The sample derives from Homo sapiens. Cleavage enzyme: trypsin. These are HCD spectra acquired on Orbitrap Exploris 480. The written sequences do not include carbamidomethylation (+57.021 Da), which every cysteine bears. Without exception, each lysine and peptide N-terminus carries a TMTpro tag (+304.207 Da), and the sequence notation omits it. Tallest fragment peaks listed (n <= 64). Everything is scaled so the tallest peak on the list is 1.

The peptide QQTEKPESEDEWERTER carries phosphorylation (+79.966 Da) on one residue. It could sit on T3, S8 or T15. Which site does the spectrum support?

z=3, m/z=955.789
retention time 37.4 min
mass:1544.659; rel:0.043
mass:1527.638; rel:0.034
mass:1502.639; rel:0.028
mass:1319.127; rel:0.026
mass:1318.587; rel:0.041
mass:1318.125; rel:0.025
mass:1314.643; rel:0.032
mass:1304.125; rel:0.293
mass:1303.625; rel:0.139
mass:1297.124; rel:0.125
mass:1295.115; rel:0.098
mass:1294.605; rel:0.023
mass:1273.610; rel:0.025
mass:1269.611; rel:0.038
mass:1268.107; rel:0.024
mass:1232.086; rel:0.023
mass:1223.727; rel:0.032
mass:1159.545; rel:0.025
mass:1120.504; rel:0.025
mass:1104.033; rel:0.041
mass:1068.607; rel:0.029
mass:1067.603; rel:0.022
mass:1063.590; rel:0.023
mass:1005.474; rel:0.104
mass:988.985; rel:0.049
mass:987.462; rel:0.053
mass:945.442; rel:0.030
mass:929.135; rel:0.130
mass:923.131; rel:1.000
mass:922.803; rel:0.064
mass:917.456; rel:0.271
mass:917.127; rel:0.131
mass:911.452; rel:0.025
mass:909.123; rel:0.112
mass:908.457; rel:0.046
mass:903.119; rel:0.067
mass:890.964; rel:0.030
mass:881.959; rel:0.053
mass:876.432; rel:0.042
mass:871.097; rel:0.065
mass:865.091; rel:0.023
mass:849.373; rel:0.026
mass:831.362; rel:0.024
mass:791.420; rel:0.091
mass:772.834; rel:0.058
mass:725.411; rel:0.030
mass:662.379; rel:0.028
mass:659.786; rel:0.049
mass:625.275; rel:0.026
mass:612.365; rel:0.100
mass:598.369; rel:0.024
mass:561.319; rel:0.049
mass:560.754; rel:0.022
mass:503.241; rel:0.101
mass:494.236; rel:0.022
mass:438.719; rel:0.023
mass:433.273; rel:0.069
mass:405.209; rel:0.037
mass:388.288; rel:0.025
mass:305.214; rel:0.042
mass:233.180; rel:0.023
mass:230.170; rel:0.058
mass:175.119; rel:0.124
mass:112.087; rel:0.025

Site assignment: S8 (QQTEKPES(ph)EDEWERTER). Ion(s) b5++ at 612.365, b4+ at 791.420 and b5+ at 1223.727: match for S8, no match for T3. S8 fits y7++ at 503.241, y6+ at 876.432 and y7+ at 1005.474; the alternative, T15, fails to.

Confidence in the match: 99%
Peak annotations: y1+ +R (175.119) | y3+ +TE (405.209) | y6+ +WER (876.432) | y6++ (438.719) | y7+ +E (1005.474) | y7++ (503.241) | y8+ +D (1120.504) | y8++ (560.754) | y9++ +E (625.275) | b1+ +Q (433.273) | b3+ +QT (662.379) | b4+ +E (791.420) | b5+ +K (1223.727) | b5++ (612.365) | b7++ +PE (725.411) | y7-H2O+ (987.462) | y7-H2O++ (494.236) | y10-H3PO4++ (659.786) | y12-H3PO4+ (1544.659) | y12-H3PO4++ (772.834) | y13-H3PO4++ (988.985) | b10-H3PO4++ (881.959) | b13-H3PO4++ (1104.033) | parent-H3PO4+++ (923.131) | imm. R-NH3 (112.087) | cleaved tag (305.214)